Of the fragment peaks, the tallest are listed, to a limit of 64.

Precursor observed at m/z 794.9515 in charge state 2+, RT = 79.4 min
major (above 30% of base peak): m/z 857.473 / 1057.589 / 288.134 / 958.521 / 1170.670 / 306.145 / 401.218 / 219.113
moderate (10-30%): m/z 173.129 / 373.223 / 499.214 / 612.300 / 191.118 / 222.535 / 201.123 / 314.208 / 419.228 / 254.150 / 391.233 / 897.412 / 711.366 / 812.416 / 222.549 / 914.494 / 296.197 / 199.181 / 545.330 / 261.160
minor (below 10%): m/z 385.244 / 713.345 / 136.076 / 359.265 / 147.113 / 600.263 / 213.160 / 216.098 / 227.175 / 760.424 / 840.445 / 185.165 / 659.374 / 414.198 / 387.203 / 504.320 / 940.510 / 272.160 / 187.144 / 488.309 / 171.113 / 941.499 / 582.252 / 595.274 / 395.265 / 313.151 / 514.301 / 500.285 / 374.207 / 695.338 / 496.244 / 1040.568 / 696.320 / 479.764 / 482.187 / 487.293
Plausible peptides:
- FASIIVTPTNGEIVK, probability 0.99
Modified residues: none
Monoisotopic mass: 1587.8872 Da
Error: +0.8 ppm
Cleavages seen: 12 of 14
From protein: Subtilisin-like protease (KK1_002088, A0A151SM62)
Observed mass: 1587.888 Da
Order not shown by the fragments: F1-A2, I13-V14
Ions assigned: 857.47 -> y8, 1057.59 -> y10, 288.13 -> b3-H2O, 958.52 -> y9, 1170.67 -> y11, 306.15 -> b3, 401.22 -> b4-H2O, 219.11 -> b2, 173.13 -> SI-CO internal, 499.21 -> PTNGE internal, 612.30 -> PTNGEI internal, 191.12 -> a2, 201.12 -> SI internal, 314.21 -> SII internal, 419.23 -> b4, 254.15 -> ASI-H2O internal, 391.23 -> a4, 296.20 -> SII-H2O internal, 199.18 -> II-CO internal, 545.33 -> y5, 385.24 -> ASII internal, 359.27 -> y3, 147.11 -> y1, 213.16 -> IV internal, 216.10 -> TN internal, 227.18 -> II internal, 760.42 -> y7, 840.45 -> y8-NH3, 185.17 -> IV-CO internal, 659.37 -> y6, 414.20 -> TPTN internal, 940.51 -> y9-H2O, 272.16 -> ASI internal, 488.31 -> y4, 941.50 -> y9-NH3, 313.15 -> PTN internal, 514.30 -> b5-H2O, 1040.57 -> y10-NH3, 479.76 -> y9++

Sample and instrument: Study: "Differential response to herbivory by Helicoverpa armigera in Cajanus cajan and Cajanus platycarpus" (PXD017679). The origin of the sample is Cajanus cajan. Conditions of this sample: material: leaf. Protein cleavage by trypsin. These spectra were measured on Q Exactive HF.